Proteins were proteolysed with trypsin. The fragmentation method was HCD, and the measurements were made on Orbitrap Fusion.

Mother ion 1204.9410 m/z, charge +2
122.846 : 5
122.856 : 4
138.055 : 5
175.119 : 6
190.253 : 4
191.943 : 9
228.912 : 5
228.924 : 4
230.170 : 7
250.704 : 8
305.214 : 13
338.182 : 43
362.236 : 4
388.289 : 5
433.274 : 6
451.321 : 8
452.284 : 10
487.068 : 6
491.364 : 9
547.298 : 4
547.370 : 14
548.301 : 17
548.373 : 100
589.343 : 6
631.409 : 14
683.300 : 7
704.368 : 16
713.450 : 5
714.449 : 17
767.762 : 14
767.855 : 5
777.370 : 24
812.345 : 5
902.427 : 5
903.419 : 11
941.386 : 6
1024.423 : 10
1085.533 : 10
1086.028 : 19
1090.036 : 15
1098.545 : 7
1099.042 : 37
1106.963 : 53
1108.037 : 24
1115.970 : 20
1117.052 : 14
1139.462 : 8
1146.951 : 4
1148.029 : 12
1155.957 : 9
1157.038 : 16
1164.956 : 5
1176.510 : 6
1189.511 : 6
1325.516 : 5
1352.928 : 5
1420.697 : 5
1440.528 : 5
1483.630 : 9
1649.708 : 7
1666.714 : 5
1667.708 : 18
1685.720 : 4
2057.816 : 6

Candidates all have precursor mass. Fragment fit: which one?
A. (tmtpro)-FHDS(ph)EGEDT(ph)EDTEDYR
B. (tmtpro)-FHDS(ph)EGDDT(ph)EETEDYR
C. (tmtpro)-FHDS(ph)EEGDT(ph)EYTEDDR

B
A count of matched b and y ions gives 6 for A, 8 for B and 4 for C.

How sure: 99%
Fragment assignments:
175.119 y1
338.182 y2
683.300 y5
812.345 y6
941.386 y7
452.284 b1
589.343 b2
704.368 b3
1024.423 y8-H3PO4
902.427 b5-H3PO4
1189.511 b8-H3PO4
1155.957 prec-H3PO4^2+
305.214 intact tag